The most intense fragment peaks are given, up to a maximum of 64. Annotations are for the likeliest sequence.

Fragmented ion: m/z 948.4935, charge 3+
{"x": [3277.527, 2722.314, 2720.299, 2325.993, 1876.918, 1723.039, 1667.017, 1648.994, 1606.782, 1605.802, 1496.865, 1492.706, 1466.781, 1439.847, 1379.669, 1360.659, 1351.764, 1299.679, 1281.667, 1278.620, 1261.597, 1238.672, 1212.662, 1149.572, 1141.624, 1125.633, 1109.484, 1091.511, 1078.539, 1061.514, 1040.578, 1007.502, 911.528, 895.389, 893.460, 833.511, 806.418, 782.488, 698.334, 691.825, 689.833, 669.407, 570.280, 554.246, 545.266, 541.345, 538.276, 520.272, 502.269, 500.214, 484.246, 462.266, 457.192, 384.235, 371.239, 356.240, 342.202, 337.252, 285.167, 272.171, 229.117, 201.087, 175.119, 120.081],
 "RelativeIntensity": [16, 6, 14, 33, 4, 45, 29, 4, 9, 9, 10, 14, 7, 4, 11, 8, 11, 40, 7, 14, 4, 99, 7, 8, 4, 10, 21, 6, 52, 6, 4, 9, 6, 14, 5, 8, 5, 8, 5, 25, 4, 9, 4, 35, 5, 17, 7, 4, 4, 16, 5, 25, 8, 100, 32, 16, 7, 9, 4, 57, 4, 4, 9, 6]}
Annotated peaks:
175.119 y1
272.171 y2
371.239 y3
541.345 y5
669.407 y6
782.488 y7
911.528 y8
1040.578 y9
1141.624 y10
1238.672 y11
1351.764 y12
1466.781 y13
285.167 b2
384.235 b3
806.418 b7
893.460 b8
1007.502 b9
1078.539 b10
1149.572 b11
1278.620 b12
1492.706 b14
1605.802 b15
1061.514 b10-NH3
1261.597 b12-NH3
1360.659 b13-NH3
356.240 a3
201.087 int AE
229.117 int EV
457.192 int PTEE
570.280 int PTEEL
698.334 int PTEELQ
First choice: (+57.02)-RAVPPNNSNAAEVDLPTEELQGLVPR (moderate)
Neutral mass: 2842.459 Da

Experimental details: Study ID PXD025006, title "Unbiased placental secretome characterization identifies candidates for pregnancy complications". The sample was obtained from Mus musculus. Conditioned medium separated by SDS-PAGE with in-gel trypsin digestion; cells and plasma extracted with acetonitrile (plasma also SPE), reduced, alkylated and trypsin-digested; nano LC-MS/MS on Q Exactive Orbitrap. The protease used was trypsin. Mass spectrometer: Q Exactive.